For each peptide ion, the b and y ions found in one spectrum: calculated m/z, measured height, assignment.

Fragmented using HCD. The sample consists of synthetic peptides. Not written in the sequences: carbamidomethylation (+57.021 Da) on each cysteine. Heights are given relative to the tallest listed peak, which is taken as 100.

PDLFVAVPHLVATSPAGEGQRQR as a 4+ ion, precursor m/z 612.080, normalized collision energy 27
213.087 60 b2
322.683 3 y5++
326.171 45 b3
473.239 17 b4
488.766 27 b9++
499.760 4 y9++
536.285 11 y15+++
543.276 8 y10++
545.308 17 b10++
568.636 100 y16+++
572.308 14 b5
593.800 16 y11++
594.842 4 b11++
601.659 17 y17+++
625.338 40 y18+++
629.318 37 y12++
643.345 14 b6
644.359 6 y5
658.361 80 y19+++
678.853 63 y13++
707.383 61 y20+++
735.395 41 y14++
742.413 13 b7
745.078 45 y21+++
783.421 22 y22+++
803.924 14 y15++
852.450 99 y16++
901.985 9 y17++
937.503 17 y18++
987.037 7 y19++

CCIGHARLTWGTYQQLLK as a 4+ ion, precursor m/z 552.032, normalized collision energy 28
147.113 42 y1
187.144 9 y3++
251.173 2 y4++
260.197 31 y2
314.620 4 b5++
315.203 6 y5++
321.069 15 b2
357.173 2 b9+++
373.281 20 y3
396.734 19 y6++
419.199 11 b10+++
428.189 8 b7++
434.153 7 b3
438.206 12 b11+++
447.258 6 y7++
471.889 8 b12+++
484.731 2 b8++
491.174 3 b4
501.340 47 y4
526.243 20 b13+++
535.255 29 b9++
568.929 6 b14+++
628.295 17 b10++
629.398 88 y5
649.310 7 b16+++
656.806 95 b11++
682.363 7 y17+++
707.329 100 b12++
788.861 18 b13++
792.461 76 y6
852.890 19 b14++
893.509 13 y7
916.920 20 b15++
950.531 14 y8
973.462 8 b16++
1069.503 6 b9

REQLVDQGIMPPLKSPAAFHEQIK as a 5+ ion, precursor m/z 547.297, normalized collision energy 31
147.113 4 y1
207.608 2 b3++
260.197 1 y2
264.150 3 b4++
286.151 4 b2
313.685 5 b5++
327.682 4 y5++
371.198 2 b6++
388.255 1 y3
401.216 3 y6++
414.210 50 b3
436.735 1 y7++
463.738 3 b8++
489.277 5 y13+++
517.298 4 y4
520.780 7 y9++
521.628 61 y14+++
527.294 100 b4
564.296 4 y10++
565.308 18 y15+++
603.003 1 y16+++
622.010 19 y17+++
626.362 28 b5
628.343 4 y11++
654.357 8 y5
664.696 2 y18+++
684.885 3 y12++
703.038 3 y19+++
733.412 20 y13++
739.395 1 b13++
741.389 15 b6
781.938 79 y14++
801.425 4 y6
847.458 18 y15++
859.456 2 y23+++
872.462 3 y7
904.000 1 y16++
926.469 3 b8
932.511 7 y17++
943.500 1 y8
1040.552 5 y9
1127.584 5 y10
1255.679 1 y11
1465.816 2 y13

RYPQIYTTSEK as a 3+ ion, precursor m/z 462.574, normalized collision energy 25
147.113 6 y1
273.145 18 b4++
276.155 2 y2
320.172 17 b2
329.687 2 b5++
363.187 8 y3
364.677 9 y6++
461.743 2 b7++
464.235 17 y4
545.283 100 b4
565.283 59 y5
658.367 48 b5
728.346 74 y6
821.430 5 b6
841.430 15 y7

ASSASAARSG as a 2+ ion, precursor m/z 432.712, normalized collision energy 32
159.076 37 b2
246.108 7 b3
390.210 37 y4
461.247 45 y5
548.279 100 y6
619.316 43 y7
706.348 65 y8
793.380 7 y9

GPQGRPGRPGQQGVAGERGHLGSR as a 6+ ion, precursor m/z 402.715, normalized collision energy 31
155.081 9 b2
175.119 12 y1
216.632 7 y4++
262.151 5 y2
319.172 44 y3
347.185 15 y10+++
380.207 4 y11+++
391.723 4 y7++
399.215 3 y12+++
403.723 8 b8++
406.215 9 b12+++
432.257 12 y4
484.755 39 y9++
496.263 9 b5
520.273 100 y10++
569.807 9 y11++
598.318 15 y12++
608.818 8 b12++
637.329 6 b13++

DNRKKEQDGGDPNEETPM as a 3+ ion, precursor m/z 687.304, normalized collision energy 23
150.058 1 y1
247.111 85 y2
348.159 6 y3
450.238 1 b7++
477.201 1 y4
507.752 1 b8++
514.273 1 b4
564.773 1 b10++
606.244 1 y5
622.287 6 b11++
670.813 1 b12++
727.835 2 b13++
792.356 4 b14++
817.340 1 y7
856.877 14 b15++
907.401 100 b16++
1014.496 1 b8
1243.566 1 b11